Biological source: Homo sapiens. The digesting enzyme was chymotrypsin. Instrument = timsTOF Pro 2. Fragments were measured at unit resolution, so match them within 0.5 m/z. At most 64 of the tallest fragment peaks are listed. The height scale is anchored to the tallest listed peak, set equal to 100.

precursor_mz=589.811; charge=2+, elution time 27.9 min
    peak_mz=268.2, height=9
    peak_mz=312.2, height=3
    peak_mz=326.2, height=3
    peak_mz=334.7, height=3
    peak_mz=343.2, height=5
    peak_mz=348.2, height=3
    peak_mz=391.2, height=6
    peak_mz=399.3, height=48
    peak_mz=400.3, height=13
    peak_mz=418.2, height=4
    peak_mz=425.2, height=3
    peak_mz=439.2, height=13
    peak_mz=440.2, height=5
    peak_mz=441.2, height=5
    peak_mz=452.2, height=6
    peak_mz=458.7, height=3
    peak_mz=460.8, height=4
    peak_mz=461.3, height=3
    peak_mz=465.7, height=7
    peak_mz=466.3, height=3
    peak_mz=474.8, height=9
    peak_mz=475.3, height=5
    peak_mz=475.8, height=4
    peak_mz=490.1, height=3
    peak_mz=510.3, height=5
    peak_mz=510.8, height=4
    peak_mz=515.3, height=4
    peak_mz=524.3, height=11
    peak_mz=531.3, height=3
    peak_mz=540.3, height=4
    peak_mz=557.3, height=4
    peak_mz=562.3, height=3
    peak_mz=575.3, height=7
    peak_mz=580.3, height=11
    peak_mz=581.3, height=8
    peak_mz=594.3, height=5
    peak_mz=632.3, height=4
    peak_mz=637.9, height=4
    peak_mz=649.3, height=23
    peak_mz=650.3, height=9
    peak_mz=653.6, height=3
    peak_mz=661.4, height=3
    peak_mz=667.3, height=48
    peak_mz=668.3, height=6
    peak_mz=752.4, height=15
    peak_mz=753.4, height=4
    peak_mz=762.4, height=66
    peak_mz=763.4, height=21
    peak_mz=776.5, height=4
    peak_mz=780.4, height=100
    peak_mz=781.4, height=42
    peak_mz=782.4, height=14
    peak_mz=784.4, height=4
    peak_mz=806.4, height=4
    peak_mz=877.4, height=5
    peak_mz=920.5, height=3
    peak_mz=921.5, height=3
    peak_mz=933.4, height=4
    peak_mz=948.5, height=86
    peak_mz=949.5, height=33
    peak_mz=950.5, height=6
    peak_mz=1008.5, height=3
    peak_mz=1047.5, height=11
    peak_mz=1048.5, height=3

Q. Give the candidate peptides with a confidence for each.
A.
#1 DAHQQSIPAVL - 99%

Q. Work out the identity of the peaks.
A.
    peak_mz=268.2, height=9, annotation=?
    peak_mz=312.2, height=3, annotation=?
    peak_mz=326.2, height=3, annotation=?
    peak_mz=334.7, height=3, annotation=?
    peak_mz=343.2, height=5, annotation=?
    peak_mz=348.2, height=3, annotation=?
    peak_mz=391.2, height=6, annotation=?
    peak_mz=399.3, height=48, annotation=y4
    peak_mz=400.3, height=13, annotation=y4 M+1
    peak_mz=418.2, height=4, annotation=?
    peak_mz=425.2, height=3, annotation=?
    peak_mz=439.2, height=13, annotation=b8++
    peak_mz=440.2, height=5, annotation=?
    peak_mz=441.2, height=5, annotation=?
    peak_mz=452.2, height=6, annotation=b4
    peak_mz=458.7, height=3, annotation=?
    peak_mz=460.8, height=4, annotation=?
    peak_mz=461.3, height=3, annotation=?
    peak_mz=465.7, height=7, annotation=?
    peak_mz=466.3, height=3, annotation=?
    peak_mz=474.8, height=9, annotation=b9++
    peak_mz=475.3, height=5, annotation=?
    peak_mz=475.8, height=4, annotation=?
    peak_mz=490.1, height=3, annotation=?
    peak_mz=510.3, height=5, annotation=?
    peak_mz=510.8, height=4, annotation=?
    peak_mz=515.3, height=4, annotation=?
    peak_mz=524.3, height=11, annotation=b10++
    peak_mz=531.3, height=3, annotation=?
    peak_mz=540.3, height=4, annotation=?
    peak_mz=557.3, height=4, annotation=?
    peak_mz=562.3, height=3, annotation=b5-H2O
    peak_mz=575.3, height=7, annotation=?
    peak_mz=580.3, height=11, annotation=b5
    peak_mz=581.3, height=8, annotation=?
    peak_mz=594.3, height=5, annotation=?
    peak_mz=632.3, height=4, annotation=?
    peak_mz=637.9, height=4, annotation=?
    peak_mz=649.3, height=23, annotation=b6-H2O
    peak_mz=650.3, height=9, annotation=?
    peak_mz=653.6, height=3, annotation=?
    peak_mz=661.4, height=3, annotation=?
    peak_mz=667.3, height=48, annotation=b6
    peak_mz=668.3, height=6, annotation=b6 M+1
    peak_mz=752.4, height=15, annotation=a7
    peak_mz=753.4, height=4, annotation=?
    peak_mz=762.4, height=66, annotation=b7-H2O
    peak_mz=763.4, height=21, annotation=?
    peak_mz=776.5, height=4, annotation=?
    peak_mz=780.4, height=100, annotation=b7
    peak_mz=781.4, height=42, annotation=b7 M+1
    peak_mz=782.4, height=14, annotation=?
    peak_mz=784.4, height=4, annotation=?
    peak_mz=806.4, height=4, annotation=?
    peak_mz=877.4, height=5, annotation=b8
    peak_mz=920.5, height=3, annotation=a9
    peak_mz=921.5, height=3, annotation=?
    peak_mz=933.4, height=4, annotation=?
    peak_mz=948.5, height=86, annotation=b9
    peak_mz=949.5, height=33, annotation=b9 M+1
    peak_mz=950.5, height=6, annotation=?
    peak_mz=1008.5, height=3, annotation=?
    peak_mz=1047.5, height=11, annotation=b10
    peak_mz=1048.5, height=3, annotation=b10 M+1

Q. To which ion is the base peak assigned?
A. That peak, m/z 780.4, is b7: the first 7 residues (DAHQQSI), charge 1+.